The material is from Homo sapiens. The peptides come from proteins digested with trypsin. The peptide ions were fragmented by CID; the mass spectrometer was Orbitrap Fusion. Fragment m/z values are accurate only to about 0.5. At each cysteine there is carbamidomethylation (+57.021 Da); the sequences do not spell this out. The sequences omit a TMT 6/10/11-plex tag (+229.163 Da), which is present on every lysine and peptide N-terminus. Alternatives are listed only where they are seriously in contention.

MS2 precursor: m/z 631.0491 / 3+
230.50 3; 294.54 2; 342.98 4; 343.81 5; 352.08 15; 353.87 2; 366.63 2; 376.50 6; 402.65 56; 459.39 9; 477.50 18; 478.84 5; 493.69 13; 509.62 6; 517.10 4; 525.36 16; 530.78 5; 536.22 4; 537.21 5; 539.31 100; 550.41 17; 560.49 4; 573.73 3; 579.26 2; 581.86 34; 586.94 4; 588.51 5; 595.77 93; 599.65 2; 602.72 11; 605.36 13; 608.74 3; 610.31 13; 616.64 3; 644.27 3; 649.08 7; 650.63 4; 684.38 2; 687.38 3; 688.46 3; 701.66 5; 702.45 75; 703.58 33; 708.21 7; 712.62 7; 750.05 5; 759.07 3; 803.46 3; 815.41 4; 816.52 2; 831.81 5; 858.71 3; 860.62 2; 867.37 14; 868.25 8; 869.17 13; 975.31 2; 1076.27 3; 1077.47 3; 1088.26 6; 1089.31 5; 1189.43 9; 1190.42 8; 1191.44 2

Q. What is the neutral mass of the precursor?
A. 1890.125 Da, where the mass equals 3 times (m/z − 1.00728).

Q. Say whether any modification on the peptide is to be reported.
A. No, none to report.

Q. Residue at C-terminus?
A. K, lysine.

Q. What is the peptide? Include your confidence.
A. {"KTDICIPQTK": "almost certain, 99%"}

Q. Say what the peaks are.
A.
ion	m/z
y4 2+	352.08
b3 2+	402.65
y2	477.50
b5 2+	539.31
b6 2+	595.77
y8 2+	602.72
y3	605.36
y4-H2O	684.38
y4	702.45
y4 isotope	703.58
b3	803.46
y5	815.41
y5 isotope	816.52

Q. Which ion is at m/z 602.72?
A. The signal at m/z 602.72 corresponds to y8 2+, namely the last 8 residues (DICIPQTK), charge 2+.